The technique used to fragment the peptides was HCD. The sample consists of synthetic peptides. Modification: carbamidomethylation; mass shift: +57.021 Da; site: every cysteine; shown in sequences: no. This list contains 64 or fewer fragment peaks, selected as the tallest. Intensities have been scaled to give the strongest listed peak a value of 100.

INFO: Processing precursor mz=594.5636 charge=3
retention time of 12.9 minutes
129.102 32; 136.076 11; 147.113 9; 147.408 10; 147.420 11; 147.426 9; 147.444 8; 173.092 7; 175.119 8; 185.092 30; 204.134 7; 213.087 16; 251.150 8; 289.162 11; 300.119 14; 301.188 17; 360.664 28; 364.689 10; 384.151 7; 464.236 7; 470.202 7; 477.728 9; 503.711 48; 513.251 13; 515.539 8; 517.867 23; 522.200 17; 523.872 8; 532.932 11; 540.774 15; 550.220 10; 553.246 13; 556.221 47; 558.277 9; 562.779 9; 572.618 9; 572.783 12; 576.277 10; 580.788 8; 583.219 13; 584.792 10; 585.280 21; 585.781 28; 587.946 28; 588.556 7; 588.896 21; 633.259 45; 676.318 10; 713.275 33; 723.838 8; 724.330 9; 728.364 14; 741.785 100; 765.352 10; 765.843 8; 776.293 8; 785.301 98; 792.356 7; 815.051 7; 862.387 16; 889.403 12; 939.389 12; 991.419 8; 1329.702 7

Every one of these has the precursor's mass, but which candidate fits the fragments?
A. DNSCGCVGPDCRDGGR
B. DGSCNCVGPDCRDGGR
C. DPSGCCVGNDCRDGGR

C - DPSGCCVGNDCRDGGR. Matched b and y ions per candidate: 3 for A, 3 for B and 11 for C.

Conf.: almost certain, 99%
Matched peaks:
  175.119 y1
  289.162 y3
  360.664 y6^2
  503.711 y9^2
  553.246 y10^2
  633.259 y11^2
  713.275 y12^2
  741.785 y13^2
  785.301 y14^2
  523.872 y14^3
  556.221 y15^3
  213.087 b2
  300.119 b3
  776.293 y14-H2O^2
  185.092 a2
  588.556 prec-H2O^3